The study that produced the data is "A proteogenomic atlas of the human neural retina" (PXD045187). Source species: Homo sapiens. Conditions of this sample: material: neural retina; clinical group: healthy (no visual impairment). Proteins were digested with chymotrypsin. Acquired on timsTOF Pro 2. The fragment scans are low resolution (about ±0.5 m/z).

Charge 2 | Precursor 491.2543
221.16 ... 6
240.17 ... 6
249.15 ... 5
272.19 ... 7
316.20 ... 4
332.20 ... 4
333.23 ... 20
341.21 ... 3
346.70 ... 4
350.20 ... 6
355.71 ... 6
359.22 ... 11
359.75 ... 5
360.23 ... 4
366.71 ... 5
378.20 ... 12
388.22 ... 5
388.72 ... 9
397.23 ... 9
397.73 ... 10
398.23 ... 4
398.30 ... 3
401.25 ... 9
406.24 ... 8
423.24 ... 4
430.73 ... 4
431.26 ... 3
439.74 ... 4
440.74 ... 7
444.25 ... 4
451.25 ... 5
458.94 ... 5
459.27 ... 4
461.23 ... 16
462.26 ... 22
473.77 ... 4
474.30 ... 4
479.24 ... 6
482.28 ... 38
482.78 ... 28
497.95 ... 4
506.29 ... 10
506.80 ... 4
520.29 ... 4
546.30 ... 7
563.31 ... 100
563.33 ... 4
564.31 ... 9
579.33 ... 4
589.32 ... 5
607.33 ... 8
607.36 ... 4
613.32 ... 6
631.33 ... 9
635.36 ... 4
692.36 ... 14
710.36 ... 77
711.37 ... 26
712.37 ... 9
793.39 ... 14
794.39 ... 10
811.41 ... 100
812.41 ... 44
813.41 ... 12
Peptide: GLTFTEKW
Assignment confidence: confident
Mods: none; Formula: C47H68N10O13; Precursor mass error: -2.7 ppm; Cleavages seen: 5 of 7; Residues the ladder does not order: G1-L2, K7-W8
Interpreted peaks:
y2 333.23
y3 462.26
y4 563.31
y5 710.36
y6 811.41
b3 272.19
b5 520.29
y2-NH3 316.20
y3-H2O 444.25
y4-NH3 546.30
y5-H2O 692.36
y6-H2O 793.39
y6-H2O++ 397.23
b4-H2O 401.25
b6-H2O 631.33
p-H2O++ 482.28
y5 isotope 711.37
y6 isotope 812.41